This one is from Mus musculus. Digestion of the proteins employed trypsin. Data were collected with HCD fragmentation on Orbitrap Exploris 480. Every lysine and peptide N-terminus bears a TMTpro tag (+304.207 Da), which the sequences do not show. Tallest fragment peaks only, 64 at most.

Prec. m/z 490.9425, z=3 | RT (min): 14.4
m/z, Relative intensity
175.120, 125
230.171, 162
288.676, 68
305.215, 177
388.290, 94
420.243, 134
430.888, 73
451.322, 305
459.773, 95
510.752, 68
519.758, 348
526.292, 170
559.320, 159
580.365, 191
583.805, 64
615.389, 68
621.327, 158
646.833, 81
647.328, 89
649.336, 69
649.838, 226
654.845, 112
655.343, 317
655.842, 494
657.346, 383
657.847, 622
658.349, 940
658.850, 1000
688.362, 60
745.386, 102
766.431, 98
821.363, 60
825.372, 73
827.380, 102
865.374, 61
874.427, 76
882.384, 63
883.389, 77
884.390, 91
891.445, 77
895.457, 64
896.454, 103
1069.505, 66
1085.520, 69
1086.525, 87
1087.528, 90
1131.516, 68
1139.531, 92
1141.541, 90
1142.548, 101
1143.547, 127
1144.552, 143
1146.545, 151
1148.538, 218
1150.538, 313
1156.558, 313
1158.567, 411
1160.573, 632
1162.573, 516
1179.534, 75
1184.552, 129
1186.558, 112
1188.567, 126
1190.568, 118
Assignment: DREGEEK
ID confidence: 90%
Elemental formula: C49[13C]14H105N13[15N]4O22
Intensity explained: 14%
Bond coverage: 5 of 6
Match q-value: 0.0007
Source protein: Rho guanine nucleotide exchange factor 12 (Arhgef12, Q8R4H2)
Location: 585-591
Taxon: Mus musculus
Measured neutral mass: 1469.806 Da
Residues the ladder does not order: G4-E5
Fragment matches:
451.32,y1
580.37,y2
766.43,y4
526.29,y6(2+)
420.24,b1
288.68,b2(2+)
891.45,b5
510.75,b6(2+)
559.32,b2-17
688.36,b3-17
745.39,b4-17
874.43,b5-17
305.22,cleaved tag